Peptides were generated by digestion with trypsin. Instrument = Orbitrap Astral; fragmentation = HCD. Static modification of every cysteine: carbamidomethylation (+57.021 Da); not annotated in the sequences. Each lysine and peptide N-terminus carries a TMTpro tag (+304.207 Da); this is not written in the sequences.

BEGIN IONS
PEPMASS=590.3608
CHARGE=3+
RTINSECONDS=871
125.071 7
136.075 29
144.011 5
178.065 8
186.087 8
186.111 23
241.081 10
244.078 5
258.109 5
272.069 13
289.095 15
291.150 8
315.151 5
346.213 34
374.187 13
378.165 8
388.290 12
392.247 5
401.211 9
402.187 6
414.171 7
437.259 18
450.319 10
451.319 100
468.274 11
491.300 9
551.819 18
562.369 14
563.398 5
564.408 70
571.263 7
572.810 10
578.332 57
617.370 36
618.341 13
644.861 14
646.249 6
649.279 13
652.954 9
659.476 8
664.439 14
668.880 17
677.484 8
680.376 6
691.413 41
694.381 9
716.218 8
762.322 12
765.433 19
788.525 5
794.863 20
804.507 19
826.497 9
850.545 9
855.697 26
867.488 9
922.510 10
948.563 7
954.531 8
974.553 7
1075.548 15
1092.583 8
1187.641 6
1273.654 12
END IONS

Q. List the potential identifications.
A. LCILCQILK - confident, 99%

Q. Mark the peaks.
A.
451.319 y1+
564.408 y2+
578.332 b2+
659.476 y3-H2O+
677.484 y3+
691.413 b3+
788.525 y4-NH3+
804.507 b4+
948.563 y5-NH3+
1075.548 b6-NH3+
1092.583 b6+
1187.641 b7-H2O+

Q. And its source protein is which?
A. Spatacsin (SPG11, Q96JI7), residues 1642 to 1650.

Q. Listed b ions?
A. b2, b3, b4 and b6.

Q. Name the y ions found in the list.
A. y1, y2 and y3.